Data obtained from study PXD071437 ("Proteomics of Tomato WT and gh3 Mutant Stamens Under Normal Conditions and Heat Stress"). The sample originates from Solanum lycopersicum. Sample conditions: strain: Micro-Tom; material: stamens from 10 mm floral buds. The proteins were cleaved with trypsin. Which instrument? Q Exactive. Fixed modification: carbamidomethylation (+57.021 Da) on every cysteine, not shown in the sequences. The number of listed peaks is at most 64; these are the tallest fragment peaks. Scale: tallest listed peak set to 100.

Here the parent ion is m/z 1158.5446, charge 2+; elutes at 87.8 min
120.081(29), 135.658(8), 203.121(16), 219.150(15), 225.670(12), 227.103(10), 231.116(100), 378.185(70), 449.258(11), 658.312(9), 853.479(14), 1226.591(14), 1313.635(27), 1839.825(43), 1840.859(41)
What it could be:
1. MVFVPENGESPTELDVYDFK	high, 90%
Precursor error: +3.4 ppm
Intensity explained: 74%
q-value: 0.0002
From protein: Isocitrate dehydrogenase [NADP] (LOC101255848, A0A3Q7F897)
Protein positions: 224-243
Species: Solanum lycopersicum
Residues the ladder does not order: M1-V2, P5-E9, P11-K20
Annotation:
mz,ion
1226.591,y10
1313.635,y11
1839.825,y16
231.116,b2
378.185,b3
203.121,a2
227.103,PE internal
120.081,F immonium